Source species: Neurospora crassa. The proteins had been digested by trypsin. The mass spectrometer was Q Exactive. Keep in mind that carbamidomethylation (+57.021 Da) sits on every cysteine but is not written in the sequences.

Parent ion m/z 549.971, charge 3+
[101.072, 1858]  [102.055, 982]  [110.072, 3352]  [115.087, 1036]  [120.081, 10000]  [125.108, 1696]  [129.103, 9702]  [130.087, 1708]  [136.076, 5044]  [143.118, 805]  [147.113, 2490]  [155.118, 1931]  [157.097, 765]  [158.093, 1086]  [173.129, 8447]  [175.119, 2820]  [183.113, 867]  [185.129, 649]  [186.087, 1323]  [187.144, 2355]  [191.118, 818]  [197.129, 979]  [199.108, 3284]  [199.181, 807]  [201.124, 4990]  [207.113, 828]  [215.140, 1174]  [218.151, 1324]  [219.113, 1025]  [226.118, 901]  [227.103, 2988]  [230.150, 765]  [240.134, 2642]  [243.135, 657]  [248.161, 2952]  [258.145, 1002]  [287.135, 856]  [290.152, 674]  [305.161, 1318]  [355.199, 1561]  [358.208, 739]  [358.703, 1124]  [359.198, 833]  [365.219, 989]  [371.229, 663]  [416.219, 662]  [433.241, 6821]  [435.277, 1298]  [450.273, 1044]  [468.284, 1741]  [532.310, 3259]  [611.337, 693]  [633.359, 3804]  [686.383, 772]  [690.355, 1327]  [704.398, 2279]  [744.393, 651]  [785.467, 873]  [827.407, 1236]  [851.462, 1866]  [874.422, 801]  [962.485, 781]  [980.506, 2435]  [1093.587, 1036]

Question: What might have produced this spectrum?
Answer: {"LSPEKIEFATVGQTK": "very strong"}

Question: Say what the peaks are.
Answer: {"101.072": "imm Q", "102.055": "imm E", "120.081": "imm F", "129.103": "y1-H2O", "130.087": "y1-NH3", "147.113": "y1", "157.097": "int(VG)", "158.093": "int(GQ-CO)", "173.129": "a2", "183.113": "b2-H2O", "186.087": "int(GQ)", "191.118": "int(FA-CO)", "199.108": "int(PE-CO)", "201.124": "b2", "215.140": "int(IE-CO)", "219.113": "int(FA)", "227.103": "int(PE)", "230.150": "y2-H2O", "243.135": "int(IE)", "248.161": "y2", "258.145": "y5-NH3(2+)", "287.135": "int(GQT)", "355.199": "int(PEK)", "358.208": "y3-H2O", "371.229": "int(EKI)", "416.219": "y4-NH3", "433.241": "y4", "468.284": "int(PEKI)", "532.310": "y5", "633.359": "y6", "686.383": "y7-H2O", "704.398": "y7", "744.393": "int(PEKIEF)", "851.462": "y8", "962.485": "y9-H2O", "980.506": "y9", "1093.587": "y10"}

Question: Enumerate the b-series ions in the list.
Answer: b2.

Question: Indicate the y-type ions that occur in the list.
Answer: y1, y2, y4, y5, y6, y7, y8, y9 and y10.

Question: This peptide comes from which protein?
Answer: Proteasome subunit alpha type (pca-3, Q7S2D6), residues 205 to 219.